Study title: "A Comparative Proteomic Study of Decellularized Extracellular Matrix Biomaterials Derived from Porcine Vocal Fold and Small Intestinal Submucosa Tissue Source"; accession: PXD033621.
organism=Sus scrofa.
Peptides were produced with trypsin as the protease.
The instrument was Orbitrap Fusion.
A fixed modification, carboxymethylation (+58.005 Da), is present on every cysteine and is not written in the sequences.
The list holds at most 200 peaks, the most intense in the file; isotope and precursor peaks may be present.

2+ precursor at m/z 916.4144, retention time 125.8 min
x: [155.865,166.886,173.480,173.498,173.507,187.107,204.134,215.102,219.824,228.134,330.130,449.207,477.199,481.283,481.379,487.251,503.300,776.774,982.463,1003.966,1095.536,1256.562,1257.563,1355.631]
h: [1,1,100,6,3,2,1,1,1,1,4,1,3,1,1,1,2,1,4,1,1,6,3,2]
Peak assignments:
- 204.134: y2
- 503.300: y4
- 982.463: y8
- 1095.536: y9
- 1256.562: y10
- 1355.631: y11
- 215.102: b2
- 330.130: b3
- 477.199: b4
- 187.107: a2
- 449.207: a4
- 1257.563: y10 M+1
Plausible peptides:
  DVDFVCISDNYWLGK (prob. 99%)
Modifications: only the fixed ones; Error: +0.4 ppm; Neutral mass: 1830.814 Da